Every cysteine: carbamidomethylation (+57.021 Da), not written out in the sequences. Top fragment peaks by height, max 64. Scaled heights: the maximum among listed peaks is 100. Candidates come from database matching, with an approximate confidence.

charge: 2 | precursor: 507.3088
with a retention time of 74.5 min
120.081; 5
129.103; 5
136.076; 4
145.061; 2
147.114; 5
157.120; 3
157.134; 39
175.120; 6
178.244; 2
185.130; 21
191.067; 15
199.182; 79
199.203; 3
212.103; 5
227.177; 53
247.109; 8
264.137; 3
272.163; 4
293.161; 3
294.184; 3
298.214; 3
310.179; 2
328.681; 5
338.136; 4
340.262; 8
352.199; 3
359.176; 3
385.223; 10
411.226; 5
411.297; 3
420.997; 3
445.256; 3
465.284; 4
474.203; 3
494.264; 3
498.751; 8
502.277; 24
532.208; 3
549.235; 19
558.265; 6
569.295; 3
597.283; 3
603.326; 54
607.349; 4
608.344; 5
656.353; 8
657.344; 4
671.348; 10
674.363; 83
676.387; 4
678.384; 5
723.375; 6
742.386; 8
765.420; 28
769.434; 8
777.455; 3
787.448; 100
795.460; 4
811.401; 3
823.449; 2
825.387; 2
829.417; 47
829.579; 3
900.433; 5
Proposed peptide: LIIATGGNVR
Probability correct: 99%
PTMs: none; Elemental formula: C44H80N14O13; Calculated mass: 1012.6029 Da; Precursor mass error: +0.1 ppm; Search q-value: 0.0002; Stretches of unproven order: G7-V9
Ions assigned:
y1: 175.12
y4: 445.26
y5: 502.28
y6: 603.33
y7: 674.36
y8: 787.45
b2: 227.18
b3: 340.26
b4: 411.30
y6-H2O²⁺: 293.16
y7-H2O: 656.35
y7-H2O²⁺: 328.68
y8-H2O: 769.43
y8-H2O²⁺: 385.22
a2: 199.18
IIA internal: 298.21
Apparently also in the isolation window: ALSALM(ox)TYK [z=2] - y1 147.11, b2 185.13, b3 272.16, y2 310.18, y3 411.23, y4 558.27, y5 671.35, y6 742.39, y7 829.42

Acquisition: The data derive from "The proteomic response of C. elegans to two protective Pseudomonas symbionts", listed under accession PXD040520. The analysed material came from Caenorhabditis elegans. Conditions of this sample: material: whole body; genotype: wild type; treatment: Pseudomonas lurida MYb11; time: 12 h post L4 (young adult); medium: peptone-free medium plates. Enzymatic digestion was performed using trypsin. Peptides were fragmented with HCD and the spectra were recorded on Orbitrap Fusion Lumos.